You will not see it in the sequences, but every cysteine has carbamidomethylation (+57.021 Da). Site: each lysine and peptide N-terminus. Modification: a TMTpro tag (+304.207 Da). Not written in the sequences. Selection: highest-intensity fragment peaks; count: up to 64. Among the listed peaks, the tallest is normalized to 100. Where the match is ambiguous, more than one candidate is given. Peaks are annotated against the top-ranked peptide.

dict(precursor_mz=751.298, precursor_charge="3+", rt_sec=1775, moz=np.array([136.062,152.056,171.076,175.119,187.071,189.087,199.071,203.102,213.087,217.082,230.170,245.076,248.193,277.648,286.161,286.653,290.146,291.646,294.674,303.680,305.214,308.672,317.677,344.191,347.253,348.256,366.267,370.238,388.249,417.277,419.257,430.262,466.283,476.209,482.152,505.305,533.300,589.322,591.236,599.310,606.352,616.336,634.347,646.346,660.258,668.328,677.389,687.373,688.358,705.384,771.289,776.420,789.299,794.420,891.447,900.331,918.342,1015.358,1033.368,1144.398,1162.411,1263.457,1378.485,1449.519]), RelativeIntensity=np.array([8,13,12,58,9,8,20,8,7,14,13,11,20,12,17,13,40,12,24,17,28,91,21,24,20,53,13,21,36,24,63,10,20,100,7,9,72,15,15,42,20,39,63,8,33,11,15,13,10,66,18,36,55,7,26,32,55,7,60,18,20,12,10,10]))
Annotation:
* 175.119 = y1
* 290.146 = y2
* 476.209 = y4
* 591.236 = y5
* 419.257 = b1
* 533.300 = b2
* 634.347 = b3
* 705.384 = b4
* 776.420 = b5
* 891.447 = b6
* 660.258 = y6-H3PO4
* 789.299 = y7-H3PO4
* 918.342 = y8-H3PO4
* 1033.368 = y9-H3PO4
* 1162.411 = y10-H3PO4
* 1263.457 = y11-H3PO4
* 1378.485 = y12-H3PO4
* 1449.519 = y13-H3PO4
* 616.336 = b3-H2O
* 687.373 = b4-H2O
* 688.358 = b4-NH3
* 505.305 = a2
* 606.352 = a3
* 677.389 = a4
* 187.071 = int. AD
* 189.087 = int. DT-CO
* 199.071 = int. DT-H2O
* 217.082 = int. DT
* 245.076 = int. ED
* 305.214 = whole tag
ID: NNTAADTEDEES[Phospho]DGEDR
Certainty: 99%
Chemical formula: C77[13C]7H132N23[15N]2O45P | Matched intensity: 59% | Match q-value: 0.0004 | Protein's organism: Mus musculus | Neutral mass: 2250.872 Da

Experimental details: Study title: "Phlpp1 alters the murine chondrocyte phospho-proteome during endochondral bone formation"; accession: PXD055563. Organism of origin: Mus musculus. The sample: material: chondrocytes; extract: phosphopeptide enriched (Fe-NTA); fraction: 07. The sample was digested using trypsin. Recorded on Orbitrap Fusion Lumos.